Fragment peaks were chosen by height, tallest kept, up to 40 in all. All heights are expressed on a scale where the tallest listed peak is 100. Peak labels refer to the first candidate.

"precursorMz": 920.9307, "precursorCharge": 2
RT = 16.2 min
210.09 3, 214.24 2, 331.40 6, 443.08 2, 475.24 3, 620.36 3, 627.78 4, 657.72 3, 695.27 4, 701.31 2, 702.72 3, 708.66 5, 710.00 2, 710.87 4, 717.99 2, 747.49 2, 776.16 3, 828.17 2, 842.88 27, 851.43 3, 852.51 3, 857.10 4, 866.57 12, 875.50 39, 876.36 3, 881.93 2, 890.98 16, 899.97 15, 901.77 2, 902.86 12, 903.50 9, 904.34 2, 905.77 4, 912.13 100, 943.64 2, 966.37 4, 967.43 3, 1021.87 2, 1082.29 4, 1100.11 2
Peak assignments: 620.36 [b7-H2O] | 695.27 [b8] | 851.43 [b9] | 875.50 [y7] | 876.36 [y7 isotope] | 912.13 [precursor-H2O^2] | 966.37 [b10] | 967.43 [b10 isotope]
Call: GMTGFGSGRDVC[Carbamidomethyl]REGVR
Reliability: 0.90
Modifications: carbamidomethylation on C12 | Calculated monoisotopic mass: 1839.8468 Da | Mass error: +0.0 ppm | Share of listed intensity explained: 49% | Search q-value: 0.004 | Measured neutral mass: 1839.847 Da | Residues whose order the peaks leave open: G1-G8, V11-R17

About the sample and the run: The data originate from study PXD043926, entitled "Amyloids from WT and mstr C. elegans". Species of origin: Caenorhabditis elegans. Sample details: strain: N2; genotype: wild type; material: whole worms; time: young adult; extract: amyloid enrichment (water-recovered, NaCl-precipitated insoluble fraction). Proteins were subjected to digestion with trypsin. Data were collected with HCD fragmentation on Orbitrap Fusion Lumos. Low-resolution MS/MS; allow 0.5 m/z on fragment masses.